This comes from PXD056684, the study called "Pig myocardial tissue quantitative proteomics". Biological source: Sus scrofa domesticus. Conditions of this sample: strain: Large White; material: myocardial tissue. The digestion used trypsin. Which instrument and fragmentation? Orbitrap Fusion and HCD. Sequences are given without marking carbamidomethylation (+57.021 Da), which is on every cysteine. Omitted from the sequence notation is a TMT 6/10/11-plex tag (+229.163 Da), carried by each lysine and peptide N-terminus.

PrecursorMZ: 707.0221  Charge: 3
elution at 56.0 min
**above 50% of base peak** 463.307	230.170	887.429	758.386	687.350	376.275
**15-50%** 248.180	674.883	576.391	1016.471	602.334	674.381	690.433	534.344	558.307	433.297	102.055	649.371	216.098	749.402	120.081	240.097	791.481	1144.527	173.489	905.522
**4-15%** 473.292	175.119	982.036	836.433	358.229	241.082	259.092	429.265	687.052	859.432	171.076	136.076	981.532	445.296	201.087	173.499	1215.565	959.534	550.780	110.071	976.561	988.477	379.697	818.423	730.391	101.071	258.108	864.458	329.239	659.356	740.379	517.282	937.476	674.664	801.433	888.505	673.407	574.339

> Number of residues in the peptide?
Residues: 17.

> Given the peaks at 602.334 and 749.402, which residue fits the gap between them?
The gap comes to 147.068. The residue that fits is phenylalanine (F), residue mass 147.068.

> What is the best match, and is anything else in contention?
SGVEFSTSGSSNTDTGK
ID confidence: 0.99

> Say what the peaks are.
230.170: tag ion, 376.275: y1, 602.334: b4, 534.344: y3, 433.297: y2, 102.055: immonium E, 649.371: y4, 749.402: b5, 120.081: immonium F, 473.292: b3, 836.433: b6, 445.296: a3, 818.423: b6-18, 864.458: y6, 937.476: b7, 574.339: a4

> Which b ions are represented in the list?
b3, b4, b5, b6 and b7.

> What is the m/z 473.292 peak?
m/z 473.292 is identified as b3, representing the first 3 residues (SGV), charge 1+.